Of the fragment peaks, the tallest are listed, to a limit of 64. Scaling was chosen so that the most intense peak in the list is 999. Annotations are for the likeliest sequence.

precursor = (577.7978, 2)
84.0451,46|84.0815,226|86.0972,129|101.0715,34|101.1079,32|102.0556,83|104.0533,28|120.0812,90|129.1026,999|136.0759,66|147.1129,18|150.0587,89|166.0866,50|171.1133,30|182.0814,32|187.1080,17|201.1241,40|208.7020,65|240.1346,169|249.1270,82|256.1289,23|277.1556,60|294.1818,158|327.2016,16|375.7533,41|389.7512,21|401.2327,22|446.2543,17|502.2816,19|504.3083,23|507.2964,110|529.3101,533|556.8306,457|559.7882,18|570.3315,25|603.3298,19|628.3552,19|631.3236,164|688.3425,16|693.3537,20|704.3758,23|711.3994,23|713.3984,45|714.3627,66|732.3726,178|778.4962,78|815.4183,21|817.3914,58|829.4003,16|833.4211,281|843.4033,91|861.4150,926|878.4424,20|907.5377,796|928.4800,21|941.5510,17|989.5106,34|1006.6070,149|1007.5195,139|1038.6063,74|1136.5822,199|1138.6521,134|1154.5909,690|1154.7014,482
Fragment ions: 166.0866 y1, 294.1818 y2, 401.2327 b3, 502.2816 b4, 631.3236 b5, 732.3726 b6, 861.4150 b7, 989.5106 b8, 277.1556 y2-NH3, 714.3627 b6-H2O, 843.4033 b7-H2O, 603.3298 a5, 704.3758 a6, 833.4211 a7, 1154.5909 precursor, 84.0451 imm E-H2O, 84.0815 imm K-NH3, 86.0972 imm L/I, 101.1079 imm K, 102.0556 imm E, 104.0533 imm M, 120.0812 imm F
Candidate sequences: {"RMITETEKF": "99%"}
Formula: C50H83N13O16S
Theoretical neutral mass: 1153.5801 Da
Share of listed intensity explained: 39%
Bonds covered: 6 of 8
Protein match: FH1/FH2 domain-containing protein 1 (FHOD1, Q9Y613)
Protein positions: 1013-1021
Neutral mass: 1153.581 Da
Stretches of unproven order: R1-I3

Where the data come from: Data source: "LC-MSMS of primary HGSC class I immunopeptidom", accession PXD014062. The biological source of the sample is Homo sapiens. Conditions of this sample: material: ovarian tumor tissue; clinical group: high-grade serous ovarian carcinoma; extract: MHC class I immunoprecipitated peptides (W6/32). Sample preparation did not include digestion with a protease. Data were collected on Q Exactive HF.